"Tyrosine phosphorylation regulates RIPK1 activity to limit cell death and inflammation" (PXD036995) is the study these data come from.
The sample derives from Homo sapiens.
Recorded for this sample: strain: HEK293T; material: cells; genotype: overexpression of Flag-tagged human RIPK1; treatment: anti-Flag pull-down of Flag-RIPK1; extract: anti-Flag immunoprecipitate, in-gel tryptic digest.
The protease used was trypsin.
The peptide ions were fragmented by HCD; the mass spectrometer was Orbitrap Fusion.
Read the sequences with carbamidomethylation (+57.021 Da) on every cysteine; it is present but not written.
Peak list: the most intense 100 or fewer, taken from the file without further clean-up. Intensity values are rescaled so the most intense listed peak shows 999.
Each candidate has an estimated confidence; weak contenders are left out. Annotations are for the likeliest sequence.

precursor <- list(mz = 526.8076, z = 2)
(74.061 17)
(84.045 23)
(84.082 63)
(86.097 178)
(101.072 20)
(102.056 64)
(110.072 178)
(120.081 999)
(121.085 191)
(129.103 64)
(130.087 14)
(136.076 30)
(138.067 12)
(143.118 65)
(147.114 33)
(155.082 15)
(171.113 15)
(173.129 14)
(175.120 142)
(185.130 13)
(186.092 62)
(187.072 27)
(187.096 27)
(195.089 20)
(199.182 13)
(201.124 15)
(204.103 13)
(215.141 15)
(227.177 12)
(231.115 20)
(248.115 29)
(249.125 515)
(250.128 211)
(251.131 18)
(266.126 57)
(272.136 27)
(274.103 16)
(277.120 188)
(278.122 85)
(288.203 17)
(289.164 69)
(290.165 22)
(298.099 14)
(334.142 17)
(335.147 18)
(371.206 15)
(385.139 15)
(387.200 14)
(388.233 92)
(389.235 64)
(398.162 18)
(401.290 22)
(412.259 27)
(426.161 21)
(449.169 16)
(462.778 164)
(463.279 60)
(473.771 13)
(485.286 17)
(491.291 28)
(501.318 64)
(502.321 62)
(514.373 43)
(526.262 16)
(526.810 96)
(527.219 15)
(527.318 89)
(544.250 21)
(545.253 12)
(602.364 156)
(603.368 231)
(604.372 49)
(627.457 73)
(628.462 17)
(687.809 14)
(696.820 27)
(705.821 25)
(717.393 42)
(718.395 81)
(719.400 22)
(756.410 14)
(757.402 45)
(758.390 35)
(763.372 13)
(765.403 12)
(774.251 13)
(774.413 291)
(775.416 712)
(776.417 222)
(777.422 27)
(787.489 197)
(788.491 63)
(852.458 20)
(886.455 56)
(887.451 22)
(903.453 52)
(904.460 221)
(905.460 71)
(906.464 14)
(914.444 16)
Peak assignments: y1 (175.120), y2 (288.203), y3 (401.290), y4 (514.373), y5 (627.457), y6 (787.489), y7^2+ (462.778), y8^2+ (491.291), b3 (266.126), b4 (426.161), b7 (765.403), b3-H2O (248.115), a2 (101.072), a4 (398.162), p^2+ (526.810), imm. L/I (86.097), imm. H (110.072), y7^2+ isotope (463.279), y5 isotope (628.462), y6 isotope (788.491)
Top candidate: AGHCLLLLR (0.99)
Modifications: only the fixed ones
Calculated mass: 1051.5961 Da
Precursor error: +4.3 ppm
Bonds covered: 8 of 8
Source protein: Uncharacterized protein CXorf38 (CXorf38, Q8TB03)
Another precursor seems to contribute: FEGDTLVNR (2+), giving b2 (277.120), y2 (289.164), b3 (334.142), y3 (388.233), b4 (449.169), y4 (501.318), y5 (602.364), y6 (717.393), y7 (774.413), y8 (903.453)